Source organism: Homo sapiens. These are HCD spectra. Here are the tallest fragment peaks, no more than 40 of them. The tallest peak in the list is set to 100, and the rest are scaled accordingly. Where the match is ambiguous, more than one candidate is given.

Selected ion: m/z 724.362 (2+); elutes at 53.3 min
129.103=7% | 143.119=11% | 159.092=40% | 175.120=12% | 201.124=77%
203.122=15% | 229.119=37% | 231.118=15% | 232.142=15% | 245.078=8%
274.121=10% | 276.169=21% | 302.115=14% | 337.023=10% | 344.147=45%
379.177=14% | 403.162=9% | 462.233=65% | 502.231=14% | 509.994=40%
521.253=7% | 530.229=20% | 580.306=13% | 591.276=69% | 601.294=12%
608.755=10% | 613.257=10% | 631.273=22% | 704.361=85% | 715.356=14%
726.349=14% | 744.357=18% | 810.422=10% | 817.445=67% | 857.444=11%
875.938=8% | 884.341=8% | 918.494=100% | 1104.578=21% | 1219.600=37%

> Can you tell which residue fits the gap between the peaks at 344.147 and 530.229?
The difference is 186.082, which corresponds to tryptophan (W), residue mass 186.079.

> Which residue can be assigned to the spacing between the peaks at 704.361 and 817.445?
The peaks are 113.084 apart, matching leucine or isoleucine (L/I) with residue mass 113.084.

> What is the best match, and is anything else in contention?
DIDWTLLEGETR (confidence 0.99)

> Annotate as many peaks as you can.
y1 = 175.120 | y2 = 276.169 | y4 = 462.233 | y5 = 591.276 | y6 = 704.361 | y7 = 817.445 | y8 = 918.494 | y9 = 1104.578 | y10 = 1219.600 | b2 = 229.119 | b3 = 344.147 | b4 = 530.229 | b5 = 631.273 | b6 = 744.357 | b7 = 857.444 | y10-H2O++ = 601.294 | b6-H2O = 726.349 | a2 = 201.124 | a4 = 502.231 | p-H2O++ = 715.356 | internal DW-CO = 274.121 | internal DW = 302.115 | internal DWT = 403.162 | W immonium = 159.092

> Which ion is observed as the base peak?
Ion: y8. m/z: 918.494. Corresponds to the last 8 residues (TLLEGETR), charge 1+.

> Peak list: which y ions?
y1, y2, y4, y5, y6, y7, y8, y9 and y10.

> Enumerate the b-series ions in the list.
b2, b3, b4, b5, b6 and b7.

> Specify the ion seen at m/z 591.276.
Ion: y5. m/z: 591.276. Corresponds to the last 5 residues (EGETR), charge 1+.